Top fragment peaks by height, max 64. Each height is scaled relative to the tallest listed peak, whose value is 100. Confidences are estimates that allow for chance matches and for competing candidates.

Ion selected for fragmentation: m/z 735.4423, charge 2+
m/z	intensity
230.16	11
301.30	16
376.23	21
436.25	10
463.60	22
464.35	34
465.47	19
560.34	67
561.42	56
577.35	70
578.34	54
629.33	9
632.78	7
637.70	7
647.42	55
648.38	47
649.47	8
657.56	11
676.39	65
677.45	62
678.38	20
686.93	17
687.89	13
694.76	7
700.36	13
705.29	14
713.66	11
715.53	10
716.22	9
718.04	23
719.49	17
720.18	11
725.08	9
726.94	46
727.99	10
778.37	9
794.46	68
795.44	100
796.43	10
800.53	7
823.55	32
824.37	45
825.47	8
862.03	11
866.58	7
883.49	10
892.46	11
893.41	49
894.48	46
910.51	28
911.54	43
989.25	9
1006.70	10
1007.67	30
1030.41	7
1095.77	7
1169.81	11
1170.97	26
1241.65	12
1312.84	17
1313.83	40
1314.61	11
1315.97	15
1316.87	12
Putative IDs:
#1 (+229.16)-AYLVFSPSK(+229.16) (0.99)
Molecular formula: C65[13C]8H114N12[15N]2O17 | Intensity explained: 37% | Bonds covered: 8 of 8 | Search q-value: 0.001 | Protein: Alpha-2-macroglobulin (A2M, P01023) | Residues: 448-456 | Taxon: Homo sapiens | Precursor neutral mass: 1468.870 Da | Order taken from the database: none
Peaks accounted for:
b3: 577.35
y5: 794.46
y3: 560.34
b4: 676.39
y4: 647.42
y6: 893.41
b2: 464.35
b5: 823.55
b7: 1007.67
b6: 910.51
y1: 376.23
b1: 301.30
y8: 1169.81
b6-18: 892.46
y7: 1006.70
a2: 436.25

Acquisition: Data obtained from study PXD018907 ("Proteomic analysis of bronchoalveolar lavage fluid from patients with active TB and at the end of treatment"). The sample is from Homo sapiens. Digestion enzyme: trypsin. The instrument in this experiment was Orbitrap Fusion Lumos; ions were fragmented by CID. Low-resolution MS/MS; allow 0.5 m/z on fragment masses.